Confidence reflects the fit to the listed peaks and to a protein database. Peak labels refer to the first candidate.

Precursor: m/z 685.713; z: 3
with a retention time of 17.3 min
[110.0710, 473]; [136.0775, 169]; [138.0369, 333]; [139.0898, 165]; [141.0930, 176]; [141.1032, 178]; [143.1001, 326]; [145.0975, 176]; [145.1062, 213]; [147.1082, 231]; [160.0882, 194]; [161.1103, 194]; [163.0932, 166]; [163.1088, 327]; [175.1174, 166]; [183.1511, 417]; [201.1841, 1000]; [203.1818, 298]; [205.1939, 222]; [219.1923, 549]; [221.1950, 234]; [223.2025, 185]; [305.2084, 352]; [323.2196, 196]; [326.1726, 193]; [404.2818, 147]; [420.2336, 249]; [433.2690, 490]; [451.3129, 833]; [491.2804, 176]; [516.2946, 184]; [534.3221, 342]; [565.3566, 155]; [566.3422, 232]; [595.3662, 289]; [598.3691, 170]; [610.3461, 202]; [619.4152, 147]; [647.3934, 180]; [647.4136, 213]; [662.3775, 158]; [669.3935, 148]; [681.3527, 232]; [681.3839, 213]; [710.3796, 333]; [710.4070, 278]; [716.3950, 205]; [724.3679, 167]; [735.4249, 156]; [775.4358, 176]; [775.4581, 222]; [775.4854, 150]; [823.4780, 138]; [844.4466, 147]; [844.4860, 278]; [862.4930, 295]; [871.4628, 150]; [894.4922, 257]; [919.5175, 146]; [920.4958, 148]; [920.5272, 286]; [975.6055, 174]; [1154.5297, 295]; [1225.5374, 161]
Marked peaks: 451.3129 = y(1); 595.3662 = y(3); 710.4070 = y(4); 823.4780 = y(5); 920.5272 = y(6); 433.2690 = b(1); 534.3221 = b(2); 647.3934 = b(3); 775.4581 = b(4); 862.4930 = b(5); 844.4860 = b(5)-H2O; 619.4152 = a(3); 305.2084 = intact tag
Candidates:
- (itraq8)-QTLQSLC(cam)PIDGSK(itraq8) (very high, 99%)
Modified residues: an iTRAQ 8-plex tag on the N-terminus, carbamidomethylation on C7 and an iTRAQ 8-plex tag on K13
Chemical formula: C74[13C]14H151N23[15N]2O28S
Theoretical neutral mass: 2054.1291 Da
Explained intensity: 26%
Backbone bonds with an ion: 10 of 12
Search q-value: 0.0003
Species: Arachis hypogaea
Measured neutral mass: 2054.117 Da
Residues the ladder does not order: L6-C7, G11-S12

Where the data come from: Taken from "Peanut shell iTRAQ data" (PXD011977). Sample: Arachis hypogaea. Recorded for this sample: run type: fraction series; material: shell; extract: high-pH reversed-phase peptide fraction; itraq channels: mixed treatment conditions. Proteolytic enzyme: trypsin. Instrument of acquisition: TripleTOF 5600.